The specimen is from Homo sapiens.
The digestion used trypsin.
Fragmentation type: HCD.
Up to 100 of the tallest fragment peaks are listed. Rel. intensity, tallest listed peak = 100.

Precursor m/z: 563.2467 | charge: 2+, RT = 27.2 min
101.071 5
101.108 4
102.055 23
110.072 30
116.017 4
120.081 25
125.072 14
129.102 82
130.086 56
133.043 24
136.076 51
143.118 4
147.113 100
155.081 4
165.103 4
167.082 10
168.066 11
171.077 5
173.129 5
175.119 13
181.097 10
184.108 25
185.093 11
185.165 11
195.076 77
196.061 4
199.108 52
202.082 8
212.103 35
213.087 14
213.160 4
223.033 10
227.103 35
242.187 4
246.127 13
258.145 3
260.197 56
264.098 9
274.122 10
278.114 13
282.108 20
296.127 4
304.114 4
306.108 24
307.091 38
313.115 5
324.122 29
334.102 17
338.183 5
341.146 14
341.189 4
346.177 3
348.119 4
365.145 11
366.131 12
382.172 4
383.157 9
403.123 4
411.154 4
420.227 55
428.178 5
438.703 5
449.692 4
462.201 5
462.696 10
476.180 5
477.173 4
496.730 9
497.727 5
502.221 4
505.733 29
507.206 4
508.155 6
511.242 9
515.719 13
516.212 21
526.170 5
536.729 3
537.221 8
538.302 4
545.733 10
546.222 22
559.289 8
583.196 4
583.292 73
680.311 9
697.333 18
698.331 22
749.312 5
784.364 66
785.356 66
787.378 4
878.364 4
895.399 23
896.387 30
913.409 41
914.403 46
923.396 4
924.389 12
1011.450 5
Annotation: 147.11 (y_1 +K); 260.20 (y_2 +L); 420.23 (y_3 +C[Carbamidomethyl]); 583.29 (y_4 +Y); 697.33 (y_5 +N); 784.36 (y_6 +S); 913.41 (y_7 +E); 505.73 (y_8²⁺ +P); 213.09 (b_2 +N[Deamidated]P); 129.10 (y_1-H2O); 130.09 (y_1-NH3); 242.19 (y_2-H2O); 680.31 (y_5-NH3); 895.40 (y_7-H2O); 896.39 (y_7-NH3); 496.73 (y_8-H2O²⁺); 195.08 (b_2-H2O); 196.06 (b_2-NH3); 324.12 (b_3-H2O); 411.15 (b_4-H2O); 185.09 (a_2); 199.11 (internal PE-CO); 202.08 (internal SN); 227.10 (internal PE); 246.13 (internal C[Carbamidomethyl]L-CO); 274.12 (internal C[Carbamidomethyl]L); 278.11 (internal NY); 365.15 (internal SNY); 428.18 (internal PESN); 101.11 (Imm-K); 102.06 (Imm-E); 133.04 (Imm-C(cam)); 136.08 (Imm-Y)
Candidate sequences: {"N[Deamidated]PESNYC[Carbamidomethyl]LK": 0.95}
Molecular formula: C47H72N12O18S; Calculated mass: 1124.4808 Da; Precursor mass error: -1.8 ppm; Precursor neutral mass: 1124.479 Da